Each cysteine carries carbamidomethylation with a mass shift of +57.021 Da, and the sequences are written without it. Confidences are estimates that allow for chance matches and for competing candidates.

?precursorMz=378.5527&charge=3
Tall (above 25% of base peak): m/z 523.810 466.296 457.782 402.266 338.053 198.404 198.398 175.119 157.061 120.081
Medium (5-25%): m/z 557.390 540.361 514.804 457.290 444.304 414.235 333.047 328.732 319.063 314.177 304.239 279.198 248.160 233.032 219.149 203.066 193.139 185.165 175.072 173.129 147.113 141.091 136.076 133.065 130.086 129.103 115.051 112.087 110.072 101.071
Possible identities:
1. SDQFVIIRR: 99%
PTMs: none; Theoretical neutral mass: 1132.6353 Da; Error: +0.9 ppm; Backbone bonds with an ion: 7 of 8; Source protein: Histone acetyltransferase KAT6A (KAT6A, Q92794); Position in protein: 741-749; Organism: Homo sapiens; Measured neutral mass: 1132.636 Da; Residues the ladder does not order: I7-R8
What each peak is:
imm Q: 101.071
imm R-17: 112.087
imm F: 120.081
a2: 175.072
y1: 175.119
b2: 203.066
y4^2: 279.198
y5^2: 328.732
y6^2: 402.266
y3: 444.304
y7-17^2: 457.782
y7^2: 466.296
y8-18^2: 514.804
y8^2: 523.810
y4-17: 540.361
y4: 557.390

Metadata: Sample from Homo sapiens. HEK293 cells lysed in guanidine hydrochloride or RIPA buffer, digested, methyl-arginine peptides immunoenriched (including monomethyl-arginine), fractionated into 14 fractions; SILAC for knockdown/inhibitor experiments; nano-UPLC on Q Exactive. Sample details: strain: HEK293; material: cells; fraction: 05. Protein cleavage by trypsin. Fragmentation by HCD.